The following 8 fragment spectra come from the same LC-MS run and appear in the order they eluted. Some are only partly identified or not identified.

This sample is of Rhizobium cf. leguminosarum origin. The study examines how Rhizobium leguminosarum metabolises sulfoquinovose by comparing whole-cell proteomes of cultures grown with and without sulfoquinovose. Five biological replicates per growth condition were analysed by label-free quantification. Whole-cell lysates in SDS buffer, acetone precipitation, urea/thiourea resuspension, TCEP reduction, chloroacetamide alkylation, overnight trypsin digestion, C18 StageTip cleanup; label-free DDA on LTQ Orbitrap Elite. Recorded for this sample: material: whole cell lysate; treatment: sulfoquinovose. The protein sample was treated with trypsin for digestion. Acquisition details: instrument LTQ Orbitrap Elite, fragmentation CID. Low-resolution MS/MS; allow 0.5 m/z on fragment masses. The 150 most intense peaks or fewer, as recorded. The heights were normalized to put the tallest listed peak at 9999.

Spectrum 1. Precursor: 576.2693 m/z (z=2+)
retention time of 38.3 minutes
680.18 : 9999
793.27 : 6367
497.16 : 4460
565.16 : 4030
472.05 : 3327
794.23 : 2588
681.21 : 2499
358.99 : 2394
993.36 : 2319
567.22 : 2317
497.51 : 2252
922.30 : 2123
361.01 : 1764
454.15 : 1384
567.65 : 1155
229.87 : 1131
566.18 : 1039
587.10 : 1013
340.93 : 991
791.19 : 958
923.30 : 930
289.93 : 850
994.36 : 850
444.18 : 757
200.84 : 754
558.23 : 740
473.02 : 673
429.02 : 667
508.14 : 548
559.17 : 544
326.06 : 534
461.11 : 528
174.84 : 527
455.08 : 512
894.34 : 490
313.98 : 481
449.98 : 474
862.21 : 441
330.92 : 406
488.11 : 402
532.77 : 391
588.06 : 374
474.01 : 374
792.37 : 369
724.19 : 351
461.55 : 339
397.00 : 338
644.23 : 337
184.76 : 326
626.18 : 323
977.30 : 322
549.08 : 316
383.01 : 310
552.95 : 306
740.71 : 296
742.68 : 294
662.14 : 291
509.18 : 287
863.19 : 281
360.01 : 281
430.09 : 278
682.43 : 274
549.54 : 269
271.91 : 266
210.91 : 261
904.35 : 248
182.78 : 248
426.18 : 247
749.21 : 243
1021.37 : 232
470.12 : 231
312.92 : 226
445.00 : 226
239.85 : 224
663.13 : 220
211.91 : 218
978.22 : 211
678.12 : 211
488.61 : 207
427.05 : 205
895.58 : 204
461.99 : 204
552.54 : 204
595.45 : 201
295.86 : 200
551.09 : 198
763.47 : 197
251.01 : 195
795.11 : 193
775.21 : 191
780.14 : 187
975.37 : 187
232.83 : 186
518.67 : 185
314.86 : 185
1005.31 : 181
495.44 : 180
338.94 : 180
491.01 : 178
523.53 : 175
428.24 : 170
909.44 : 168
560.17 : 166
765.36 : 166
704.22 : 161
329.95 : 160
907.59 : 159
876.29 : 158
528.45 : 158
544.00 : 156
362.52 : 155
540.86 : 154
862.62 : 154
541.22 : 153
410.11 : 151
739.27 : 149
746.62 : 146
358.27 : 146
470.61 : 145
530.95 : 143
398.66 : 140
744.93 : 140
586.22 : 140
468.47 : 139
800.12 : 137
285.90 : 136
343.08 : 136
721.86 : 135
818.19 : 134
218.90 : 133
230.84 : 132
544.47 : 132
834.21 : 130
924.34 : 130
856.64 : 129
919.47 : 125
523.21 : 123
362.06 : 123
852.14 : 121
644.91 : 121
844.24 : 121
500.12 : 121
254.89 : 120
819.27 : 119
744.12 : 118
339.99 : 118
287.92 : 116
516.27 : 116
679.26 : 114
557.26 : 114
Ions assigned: 289.93 y2, 361.01 y3, 508.14 y4, 565.16 y5, 680.18 y6, 793.27 y7, 922.30 y8, 993.36 y9, 497.16 y9 2+, 229.87 b3, 358.99 b4, 472.05 b5, 587.10 b6, 644.23 b7, 791.19 b8, 862.21 b9, 977.30 b10, 662.14 y6-H2O, 904.35 y8-H2O, 340.93 b4-H2O, 454.15 b5-H2O, 626.18 b7-H2O, 330.92 a4, 567.22 prec-H2O 2+, 360.01 b4 13C, 362.06 y3 13C, 455.08 b5-H2O 13C, 473.02 b5 13C, 566.18 y5 13C, 588.06 b6 13C, 681.21 y6 13C, 792.37 b8 13C, 794.23 y7 13C, 923.30 y8 13C, 978.22 b10 13C, 994.36 y9 13C
Rank 1: SAAEIDGFADR
P(correct): 0.99
Other candidates: none
Chemical formula: C48H74N14O19
Bonds covered: 9 of 10

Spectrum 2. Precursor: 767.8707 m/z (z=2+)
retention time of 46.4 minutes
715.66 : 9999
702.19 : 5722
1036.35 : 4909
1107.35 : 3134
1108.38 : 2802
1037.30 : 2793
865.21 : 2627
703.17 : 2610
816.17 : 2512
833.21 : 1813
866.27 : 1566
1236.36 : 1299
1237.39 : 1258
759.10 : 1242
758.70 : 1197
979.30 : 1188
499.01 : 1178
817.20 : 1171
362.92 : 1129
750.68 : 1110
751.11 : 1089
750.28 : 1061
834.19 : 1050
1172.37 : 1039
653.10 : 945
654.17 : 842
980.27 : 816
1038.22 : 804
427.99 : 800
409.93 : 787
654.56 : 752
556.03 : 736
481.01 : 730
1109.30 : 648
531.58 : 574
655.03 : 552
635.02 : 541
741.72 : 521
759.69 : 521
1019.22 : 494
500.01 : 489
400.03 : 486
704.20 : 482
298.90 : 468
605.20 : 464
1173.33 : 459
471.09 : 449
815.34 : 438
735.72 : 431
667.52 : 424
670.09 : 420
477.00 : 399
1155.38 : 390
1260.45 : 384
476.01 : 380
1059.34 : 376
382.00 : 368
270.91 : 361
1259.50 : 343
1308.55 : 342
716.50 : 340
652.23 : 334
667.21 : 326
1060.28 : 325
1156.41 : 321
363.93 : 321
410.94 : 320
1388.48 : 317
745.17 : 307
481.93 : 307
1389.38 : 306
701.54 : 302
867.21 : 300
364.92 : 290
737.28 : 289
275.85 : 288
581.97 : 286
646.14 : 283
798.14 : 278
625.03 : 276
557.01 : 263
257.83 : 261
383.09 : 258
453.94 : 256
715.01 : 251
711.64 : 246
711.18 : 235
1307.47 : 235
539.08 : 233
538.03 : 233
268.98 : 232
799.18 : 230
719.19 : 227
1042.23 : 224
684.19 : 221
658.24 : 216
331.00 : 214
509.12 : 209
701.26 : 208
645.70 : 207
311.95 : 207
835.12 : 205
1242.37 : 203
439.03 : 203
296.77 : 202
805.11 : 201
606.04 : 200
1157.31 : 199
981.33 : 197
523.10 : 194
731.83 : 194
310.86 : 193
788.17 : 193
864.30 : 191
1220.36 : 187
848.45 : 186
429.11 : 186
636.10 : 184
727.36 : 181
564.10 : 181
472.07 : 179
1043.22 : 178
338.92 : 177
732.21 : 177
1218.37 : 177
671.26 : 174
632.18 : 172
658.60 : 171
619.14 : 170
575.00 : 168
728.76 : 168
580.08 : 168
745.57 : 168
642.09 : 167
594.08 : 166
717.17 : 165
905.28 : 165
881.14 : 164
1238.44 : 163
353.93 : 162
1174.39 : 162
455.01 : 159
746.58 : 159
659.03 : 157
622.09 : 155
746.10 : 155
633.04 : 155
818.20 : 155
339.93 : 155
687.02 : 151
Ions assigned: 362.92 y3, 476.01 y4, 605.20 y5, 702.19 y6, 865.21 y7, 979.30 y8, 1036.35 y9, 1107.35 y10, 1236.36 y11, 1307.47 y12, 427.99 b5, 499.01 b6, 556.03 b7, 670.09 b8, 833.21 b9, 1059.34 b11, 1172.37 b12, 1259.50 b13, 1388.48 b14, 684.19 y6-H2O, 538.03 b7-H2O, 652.23 b8-H2O, 653.10 b8-NH3, 816.17 b9-NH3, 1042.23 b11-NH3, 1155.38 b12-NH3, 1242.37 b13-NH3, 400.03 a5, 471.09 a6, 758.70 prec-H2O 2+, 363.93 y3 13C, 429.11 b5 13C, 500.01 b6 13C, 557.01 b7 13C, 606.04 y5 13C, 671.26 b8 13C, 703.17 y6 13C, 817.20 b9-NH3 13C, 834.19 b9 13C, 866.27 y7 13C, 980.27 y8 13C, 1037.30 y9 13C, 1043.22 b11-NH3 13C, 1156.41 b12-NH3 13C, 1173.33 b12 13C, 1237.39 y11 13C, 1389.38 b14 13C
Rank 1: GGLAEAGNYPELSEK
P(correct): 0.99
Other candidates: none
Chemical formula: C66H103N17O25
Bonds covered: 12 of 14

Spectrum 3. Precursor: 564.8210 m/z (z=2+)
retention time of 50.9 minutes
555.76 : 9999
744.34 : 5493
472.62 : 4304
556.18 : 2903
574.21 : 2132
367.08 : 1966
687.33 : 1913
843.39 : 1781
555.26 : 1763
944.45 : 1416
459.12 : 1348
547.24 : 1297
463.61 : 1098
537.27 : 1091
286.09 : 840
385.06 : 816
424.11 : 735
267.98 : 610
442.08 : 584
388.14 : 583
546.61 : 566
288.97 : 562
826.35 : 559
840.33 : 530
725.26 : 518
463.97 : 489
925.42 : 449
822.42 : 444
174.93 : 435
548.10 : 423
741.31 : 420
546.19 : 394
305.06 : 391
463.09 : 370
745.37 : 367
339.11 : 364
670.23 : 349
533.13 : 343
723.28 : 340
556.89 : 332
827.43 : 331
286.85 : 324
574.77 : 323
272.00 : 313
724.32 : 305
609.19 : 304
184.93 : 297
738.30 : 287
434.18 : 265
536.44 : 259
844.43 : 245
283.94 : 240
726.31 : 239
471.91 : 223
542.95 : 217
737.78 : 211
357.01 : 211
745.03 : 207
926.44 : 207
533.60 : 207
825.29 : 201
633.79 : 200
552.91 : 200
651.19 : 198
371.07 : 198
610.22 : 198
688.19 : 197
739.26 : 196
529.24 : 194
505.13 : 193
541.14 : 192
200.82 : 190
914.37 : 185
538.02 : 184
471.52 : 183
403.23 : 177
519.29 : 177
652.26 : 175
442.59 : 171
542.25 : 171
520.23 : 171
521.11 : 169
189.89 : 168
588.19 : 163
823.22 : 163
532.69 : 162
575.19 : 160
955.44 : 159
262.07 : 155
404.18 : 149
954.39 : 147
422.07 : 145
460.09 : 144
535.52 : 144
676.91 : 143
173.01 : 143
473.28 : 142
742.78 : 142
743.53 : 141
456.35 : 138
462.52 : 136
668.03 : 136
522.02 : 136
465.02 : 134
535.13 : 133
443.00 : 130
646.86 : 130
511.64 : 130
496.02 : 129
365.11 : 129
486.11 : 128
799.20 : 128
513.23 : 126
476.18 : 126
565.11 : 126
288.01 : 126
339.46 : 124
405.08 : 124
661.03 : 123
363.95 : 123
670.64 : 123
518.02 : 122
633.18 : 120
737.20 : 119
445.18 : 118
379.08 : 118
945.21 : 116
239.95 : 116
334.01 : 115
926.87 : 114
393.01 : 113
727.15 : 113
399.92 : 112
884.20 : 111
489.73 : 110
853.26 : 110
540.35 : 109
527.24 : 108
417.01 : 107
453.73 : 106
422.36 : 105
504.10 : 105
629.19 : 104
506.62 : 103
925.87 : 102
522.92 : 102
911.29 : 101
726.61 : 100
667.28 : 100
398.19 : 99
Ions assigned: 388.14 y3, 459.12 y4, 574.21 y5, 687.33 y6, 744.34 y7, 843.39 y8, 944.45 y9, 472.62 y9 2+, 286.09 b3, 385.06 b4, 555.26 b6, 741.31 b8, 840.33 b9, 825.29 y8-H2O, 826.35 y8-NH3, 463.61 y9-H2O 2+, 267.98 b3-H2O, 367.08 b4-H2O, 424.11 b5-H2O, 537.27 b6-H2O, 723.28 b8-H2O, 822.42 b9-H2O, 555.76 prec-H2O 2+, 460.09 y4 13C, 688.19 y6 13C, 823.22 b9-H2O 13C, 827.43 y8-NH3 13C, 844.43 y8 13C
Rank 1: ALTVGLDAVNR
P(correct): 0.99
Other candidates: none
Chemical formula: C48H85N15O16
Bonds covered: 8 of 10

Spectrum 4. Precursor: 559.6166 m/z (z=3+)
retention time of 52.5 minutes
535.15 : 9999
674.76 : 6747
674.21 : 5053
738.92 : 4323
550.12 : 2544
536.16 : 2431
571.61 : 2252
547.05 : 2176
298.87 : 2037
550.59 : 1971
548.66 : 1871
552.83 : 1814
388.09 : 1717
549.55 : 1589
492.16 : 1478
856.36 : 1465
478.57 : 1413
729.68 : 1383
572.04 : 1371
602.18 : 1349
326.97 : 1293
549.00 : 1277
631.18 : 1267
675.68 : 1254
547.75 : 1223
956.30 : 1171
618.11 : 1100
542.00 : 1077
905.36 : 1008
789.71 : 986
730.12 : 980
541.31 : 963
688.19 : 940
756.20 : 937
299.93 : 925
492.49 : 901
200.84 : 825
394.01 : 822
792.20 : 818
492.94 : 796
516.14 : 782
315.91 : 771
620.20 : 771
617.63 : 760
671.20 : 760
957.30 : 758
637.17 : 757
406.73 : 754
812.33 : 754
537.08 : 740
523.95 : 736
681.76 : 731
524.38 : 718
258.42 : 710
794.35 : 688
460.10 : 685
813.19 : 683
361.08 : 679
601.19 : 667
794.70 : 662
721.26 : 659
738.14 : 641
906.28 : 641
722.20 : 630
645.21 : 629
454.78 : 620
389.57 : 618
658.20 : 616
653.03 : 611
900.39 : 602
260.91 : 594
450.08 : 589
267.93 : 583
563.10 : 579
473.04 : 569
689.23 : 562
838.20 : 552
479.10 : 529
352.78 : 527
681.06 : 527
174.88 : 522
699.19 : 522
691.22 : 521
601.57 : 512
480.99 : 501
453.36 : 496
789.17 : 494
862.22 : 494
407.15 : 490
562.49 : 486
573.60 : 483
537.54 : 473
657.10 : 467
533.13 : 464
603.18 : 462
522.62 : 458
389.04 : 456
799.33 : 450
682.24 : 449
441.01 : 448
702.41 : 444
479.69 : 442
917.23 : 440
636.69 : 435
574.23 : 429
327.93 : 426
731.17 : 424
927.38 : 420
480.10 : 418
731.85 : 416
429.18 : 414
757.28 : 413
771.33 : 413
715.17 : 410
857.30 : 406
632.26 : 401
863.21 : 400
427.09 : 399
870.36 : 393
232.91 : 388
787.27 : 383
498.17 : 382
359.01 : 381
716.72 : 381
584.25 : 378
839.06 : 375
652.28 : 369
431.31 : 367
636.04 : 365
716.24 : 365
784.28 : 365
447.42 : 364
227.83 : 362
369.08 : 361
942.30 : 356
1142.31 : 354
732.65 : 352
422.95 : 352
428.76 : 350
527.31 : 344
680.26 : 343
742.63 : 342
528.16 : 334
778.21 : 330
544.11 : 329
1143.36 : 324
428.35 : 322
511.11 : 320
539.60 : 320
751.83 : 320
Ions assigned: 388.09 y3, 535.15 y4, 738.92 y13 2+, 789.71 y14 2+, 428.35 b4, 956.30 b10, 478.57 b10 2+, 571.61 b11 2+, 389.04 y3 13C, 536.16 y4 13C, 957.30 b10 13C
Rank 1: VTVKPSGDDGWFNVR
P(correct): 0.99
Other candidates: none
Chemical formula: C75H113N21O23
Bonds covered: 6 of 14

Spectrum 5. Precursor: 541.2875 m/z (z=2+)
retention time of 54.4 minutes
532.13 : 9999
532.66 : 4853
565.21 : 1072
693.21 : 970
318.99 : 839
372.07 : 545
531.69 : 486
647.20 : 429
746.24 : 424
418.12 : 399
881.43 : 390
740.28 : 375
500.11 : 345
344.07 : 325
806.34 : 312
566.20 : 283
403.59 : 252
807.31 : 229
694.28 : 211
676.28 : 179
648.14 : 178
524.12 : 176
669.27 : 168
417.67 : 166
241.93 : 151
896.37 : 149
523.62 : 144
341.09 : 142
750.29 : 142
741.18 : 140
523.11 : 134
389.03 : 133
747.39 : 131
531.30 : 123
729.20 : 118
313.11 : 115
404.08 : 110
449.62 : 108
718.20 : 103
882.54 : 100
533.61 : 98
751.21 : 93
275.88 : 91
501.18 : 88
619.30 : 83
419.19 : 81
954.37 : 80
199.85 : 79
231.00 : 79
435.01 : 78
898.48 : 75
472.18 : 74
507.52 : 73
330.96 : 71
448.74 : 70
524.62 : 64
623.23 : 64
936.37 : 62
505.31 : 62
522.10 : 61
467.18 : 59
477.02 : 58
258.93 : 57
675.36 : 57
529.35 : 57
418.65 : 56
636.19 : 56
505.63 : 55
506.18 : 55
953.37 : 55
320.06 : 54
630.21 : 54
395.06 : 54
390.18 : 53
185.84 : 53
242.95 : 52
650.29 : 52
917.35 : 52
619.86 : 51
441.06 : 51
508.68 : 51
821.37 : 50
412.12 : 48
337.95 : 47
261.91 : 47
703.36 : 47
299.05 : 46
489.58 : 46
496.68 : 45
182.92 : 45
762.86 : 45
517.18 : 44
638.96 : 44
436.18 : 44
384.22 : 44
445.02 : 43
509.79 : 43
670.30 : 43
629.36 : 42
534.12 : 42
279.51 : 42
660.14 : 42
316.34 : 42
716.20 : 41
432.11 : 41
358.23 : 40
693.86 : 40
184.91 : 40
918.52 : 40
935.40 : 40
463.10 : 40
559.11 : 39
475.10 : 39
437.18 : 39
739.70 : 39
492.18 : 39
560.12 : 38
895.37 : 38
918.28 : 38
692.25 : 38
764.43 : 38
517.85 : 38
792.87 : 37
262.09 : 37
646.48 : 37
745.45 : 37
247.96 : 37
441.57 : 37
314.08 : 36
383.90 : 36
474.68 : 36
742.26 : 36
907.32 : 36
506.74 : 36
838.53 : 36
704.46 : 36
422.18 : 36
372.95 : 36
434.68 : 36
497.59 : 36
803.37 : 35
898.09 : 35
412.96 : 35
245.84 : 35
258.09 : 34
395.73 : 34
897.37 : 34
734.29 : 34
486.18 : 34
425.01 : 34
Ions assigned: 318.99 y3, 418.12 y4, 565.21 y5, 693.21 y6, 806.34 y7, 403.59 y7 2+, 372.07 b3-NH3, 500.11 b4-NH3, 647.20 b5-NH3, 746.24 b6-NH3, 532.13 prec-H2O 2+, 372.95 b3-NH3 13C, 501.18 b4-NH3 13C, 566.20 y5 13C, 648.14 b5-NH3 13C, 747.39 b6-NH3 13C
Rank 1: QFIQFVGDK
P(correct): 0.98
Other candidates: none
Chemical formula: C51H76N12O14
Bonds covered: 5 of 8

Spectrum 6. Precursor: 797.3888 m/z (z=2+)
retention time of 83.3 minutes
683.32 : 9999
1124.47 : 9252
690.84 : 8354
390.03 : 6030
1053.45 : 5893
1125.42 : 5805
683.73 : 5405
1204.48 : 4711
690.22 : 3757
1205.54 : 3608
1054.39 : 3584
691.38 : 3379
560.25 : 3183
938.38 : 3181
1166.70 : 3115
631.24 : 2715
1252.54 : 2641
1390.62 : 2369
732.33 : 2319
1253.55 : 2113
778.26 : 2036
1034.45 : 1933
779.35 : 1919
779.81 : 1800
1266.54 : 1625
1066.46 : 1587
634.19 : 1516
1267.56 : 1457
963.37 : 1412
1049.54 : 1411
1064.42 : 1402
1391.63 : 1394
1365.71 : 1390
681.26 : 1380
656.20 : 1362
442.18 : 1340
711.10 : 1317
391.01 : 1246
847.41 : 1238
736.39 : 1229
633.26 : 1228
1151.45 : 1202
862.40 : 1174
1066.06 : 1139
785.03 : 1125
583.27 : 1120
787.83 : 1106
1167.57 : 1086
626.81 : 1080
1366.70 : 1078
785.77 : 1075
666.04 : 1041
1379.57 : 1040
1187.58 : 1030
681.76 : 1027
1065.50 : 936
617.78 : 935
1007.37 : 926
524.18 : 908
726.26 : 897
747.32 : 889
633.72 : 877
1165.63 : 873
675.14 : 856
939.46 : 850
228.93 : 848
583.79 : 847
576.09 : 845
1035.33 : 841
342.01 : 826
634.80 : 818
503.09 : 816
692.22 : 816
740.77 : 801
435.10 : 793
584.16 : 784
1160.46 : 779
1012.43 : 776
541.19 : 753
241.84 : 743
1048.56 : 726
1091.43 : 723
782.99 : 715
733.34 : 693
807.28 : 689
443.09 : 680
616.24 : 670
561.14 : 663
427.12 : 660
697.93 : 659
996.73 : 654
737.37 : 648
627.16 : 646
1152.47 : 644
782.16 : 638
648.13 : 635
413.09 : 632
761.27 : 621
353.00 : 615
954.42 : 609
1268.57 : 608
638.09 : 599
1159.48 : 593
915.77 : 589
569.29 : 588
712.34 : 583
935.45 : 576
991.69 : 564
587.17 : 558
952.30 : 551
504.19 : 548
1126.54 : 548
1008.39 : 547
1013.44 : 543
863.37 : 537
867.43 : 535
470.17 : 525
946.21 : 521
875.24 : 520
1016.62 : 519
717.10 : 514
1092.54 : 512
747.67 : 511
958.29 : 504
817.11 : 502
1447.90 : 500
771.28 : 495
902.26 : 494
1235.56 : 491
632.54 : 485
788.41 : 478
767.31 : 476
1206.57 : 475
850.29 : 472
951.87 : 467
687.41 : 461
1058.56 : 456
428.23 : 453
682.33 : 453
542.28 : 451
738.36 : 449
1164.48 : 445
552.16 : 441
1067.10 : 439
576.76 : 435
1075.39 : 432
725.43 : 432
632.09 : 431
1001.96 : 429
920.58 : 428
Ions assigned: 503.09 y4, 560.25 y5, 631.24 y6, 778.26 y7, 938.38 y8, 1053.45 y9, 1124.47 y10, 1252.54 y11, 626.81 y11 2+, 1365.71 y12, 683.32 y12 2+, 228.93 b2, 342.01 b3, 470.17 b4, 541.19 b5, 656.20 b6, 963.37 b8, 1034.45 b9, 1091.43 b10, 1204.48 b11, 1390.62 b12, 1235.56 y11-NH3, 524.18 b5-NH3, 1187.58 b11-NH3, 442.18 a4, 390.03 y3 or y7 2+, 561.14 y5 13C, 632.09 y6 13C, 939.46 y8 13C, 1035.33 b9 13C, 1054.39 y9 13C, 1092.54 b10 13C, 1125.42 y10 13C, 1205.54 b11 13C, 1253.55 y11 13C, 1366.70 y12 13C, 1391.63 b12 13C
Rank 1: VELQADC(+57.02)FAGIWGK
P(correct): 0.99
Other candidates: none
Chemical formula: C72H108N18O21S
Bonds covered: 11 of 13

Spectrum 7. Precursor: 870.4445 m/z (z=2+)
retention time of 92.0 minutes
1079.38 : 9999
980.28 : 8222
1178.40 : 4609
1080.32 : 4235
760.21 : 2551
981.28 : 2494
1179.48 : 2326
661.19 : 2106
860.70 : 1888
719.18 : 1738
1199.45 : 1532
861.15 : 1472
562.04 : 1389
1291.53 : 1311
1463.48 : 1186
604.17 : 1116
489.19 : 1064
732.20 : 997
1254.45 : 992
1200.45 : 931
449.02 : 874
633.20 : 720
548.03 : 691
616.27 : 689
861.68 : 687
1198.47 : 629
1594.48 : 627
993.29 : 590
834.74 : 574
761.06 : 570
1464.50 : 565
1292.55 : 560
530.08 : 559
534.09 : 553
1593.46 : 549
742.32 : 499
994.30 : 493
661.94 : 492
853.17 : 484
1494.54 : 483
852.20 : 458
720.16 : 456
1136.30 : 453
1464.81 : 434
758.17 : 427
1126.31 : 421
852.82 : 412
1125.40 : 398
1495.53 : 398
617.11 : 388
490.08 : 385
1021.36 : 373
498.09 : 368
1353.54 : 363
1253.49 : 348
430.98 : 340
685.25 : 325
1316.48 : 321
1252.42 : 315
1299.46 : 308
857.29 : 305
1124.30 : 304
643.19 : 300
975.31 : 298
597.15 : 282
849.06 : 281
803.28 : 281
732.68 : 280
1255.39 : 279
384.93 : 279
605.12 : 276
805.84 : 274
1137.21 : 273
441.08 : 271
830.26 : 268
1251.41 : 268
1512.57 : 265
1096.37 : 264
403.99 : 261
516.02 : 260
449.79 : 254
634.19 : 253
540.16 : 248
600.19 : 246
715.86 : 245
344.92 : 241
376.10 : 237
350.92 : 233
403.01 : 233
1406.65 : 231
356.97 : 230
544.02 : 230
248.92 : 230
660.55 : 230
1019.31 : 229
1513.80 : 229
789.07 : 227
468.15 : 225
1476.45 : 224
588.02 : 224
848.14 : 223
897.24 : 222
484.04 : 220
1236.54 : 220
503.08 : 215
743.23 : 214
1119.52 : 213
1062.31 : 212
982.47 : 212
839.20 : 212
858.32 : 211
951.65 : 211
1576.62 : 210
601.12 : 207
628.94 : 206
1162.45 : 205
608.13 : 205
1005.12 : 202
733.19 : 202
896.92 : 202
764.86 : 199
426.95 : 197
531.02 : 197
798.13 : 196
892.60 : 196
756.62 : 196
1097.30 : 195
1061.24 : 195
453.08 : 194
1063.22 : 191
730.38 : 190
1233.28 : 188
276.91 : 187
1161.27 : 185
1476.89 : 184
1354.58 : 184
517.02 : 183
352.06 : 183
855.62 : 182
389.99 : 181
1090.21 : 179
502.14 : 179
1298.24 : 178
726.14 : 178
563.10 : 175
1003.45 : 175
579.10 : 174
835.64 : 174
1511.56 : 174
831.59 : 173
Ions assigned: 489.19 y5, 604.17 y6, 719.18 y7, 980.28 y9, 1079.38 y10, 1178.40 y11, 1291.53 y12, 1463.48 y14, 449.02 b4, 562.04 b5, 661.19 b6, 760.21 b7, 1021.36 b9, 1136.30 b10, 1251.41 b11, 1494.54 b14, 1062.31 y10-NH3, 430.98 b4-H2O, 544.02 b5-H2O, 643.19 b6-H2O, 742.32 b7-H2O, 857.29 b8-NH3, 1476.45 b14-H2O, 248.92 a2, 534.09 a5, 633.20 a6, 732.20 y14 2+ or a7, 861.15 prec-H2O 2+, 490.08 y5 13C, 563.10 b5 13C, 605.12 y6 13C, 720.16 y7 13C, 761.06 b7 13C, 858.32 b8-NH3 13C, 981.28 y9 13C, 1080.32 y10 13C, 1137.21 b10 13C, 1179.48 y11 13C, 1292.55 y12 13C, 1464.50 y14 13C, 1495.53 b14 13C
Rank 1: YLGDLVVNFDDSGVVK
P(correct): 0.50
Other candidates: YLGDIVVNFDDSGVVK, 0.50

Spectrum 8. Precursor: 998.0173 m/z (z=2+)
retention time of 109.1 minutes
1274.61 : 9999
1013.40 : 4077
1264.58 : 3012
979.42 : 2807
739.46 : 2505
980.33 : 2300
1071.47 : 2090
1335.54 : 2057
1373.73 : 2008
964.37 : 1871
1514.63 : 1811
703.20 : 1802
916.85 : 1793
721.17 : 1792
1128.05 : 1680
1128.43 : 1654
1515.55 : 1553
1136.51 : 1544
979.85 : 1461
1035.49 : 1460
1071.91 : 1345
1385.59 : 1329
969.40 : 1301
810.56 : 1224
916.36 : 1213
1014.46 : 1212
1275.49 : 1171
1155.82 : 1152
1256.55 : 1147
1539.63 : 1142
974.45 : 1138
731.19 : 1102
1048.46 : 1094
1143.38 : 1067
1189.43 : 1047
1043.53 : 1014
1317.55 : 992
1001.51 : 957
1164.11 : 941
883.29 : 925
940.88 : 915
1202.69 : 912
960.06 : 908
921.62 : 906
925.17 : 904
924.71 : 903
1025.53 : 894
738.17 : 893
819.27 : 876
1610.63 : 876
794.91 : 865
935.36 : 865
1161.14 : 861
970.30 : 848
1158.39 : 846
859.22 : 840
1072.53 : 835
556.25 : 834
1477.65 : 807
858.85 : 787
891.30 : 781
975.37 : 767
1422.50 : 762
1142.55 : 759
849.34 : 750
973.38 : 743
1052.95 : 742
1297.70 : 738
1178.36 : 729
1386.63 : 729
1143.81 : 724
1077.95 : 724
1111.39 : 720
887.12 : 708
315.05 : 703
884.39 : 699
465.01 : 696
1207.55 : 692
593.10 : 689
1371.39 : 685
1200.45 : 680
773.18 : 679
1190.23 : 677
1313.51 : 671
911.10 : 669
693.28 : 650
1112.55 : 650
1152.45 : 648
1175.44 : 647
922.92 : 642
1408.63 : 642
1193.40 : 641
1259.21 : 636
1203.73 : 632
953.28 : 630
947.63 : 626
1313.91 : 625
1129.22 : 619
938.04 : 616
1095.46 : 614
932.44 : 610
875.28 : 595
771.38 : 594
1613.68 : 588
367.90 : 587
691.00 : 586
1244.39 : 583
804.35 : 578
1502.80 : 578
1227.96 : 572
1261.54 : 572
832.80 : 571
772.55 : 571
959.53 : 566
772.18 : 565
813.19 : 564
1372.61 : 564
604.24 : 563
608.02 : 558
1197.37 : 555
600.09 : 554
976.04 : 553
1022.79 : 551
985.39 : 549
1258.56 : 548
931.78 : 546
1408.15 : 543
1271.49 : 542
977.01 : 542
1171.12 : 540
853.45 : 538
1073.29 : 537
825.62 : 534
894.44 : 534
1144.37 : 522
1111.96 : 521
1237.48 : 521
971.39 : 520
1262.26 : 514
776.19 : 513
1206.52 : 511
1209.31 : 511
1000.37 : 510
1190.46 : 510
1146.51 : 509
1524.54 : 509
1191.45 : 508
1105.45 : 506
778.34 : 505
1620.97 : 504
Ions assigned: 778.34 y6, 849.34 y7, 964.37 y8, 1035.49 y9, 1136.51 y10, 1207.55 y11, 1264.58 y12, 1335.54 y13, 1539.63 y15, 1610.63 y16, 969.40 y19 2+, 731.19 b8, 859.22 b10, 1146.51 b13, 1013.40 b12-H2O, 1128.43 b13-H2O, 932.44 a11, 1014.46 b12-H2O 13C
Rank 1: GEVVAGFAGATADAFTLLER
P(correct): 0.90
Other candidates: none
Chemical formula: C89H139N23O29
Bonds covered: 11 of 19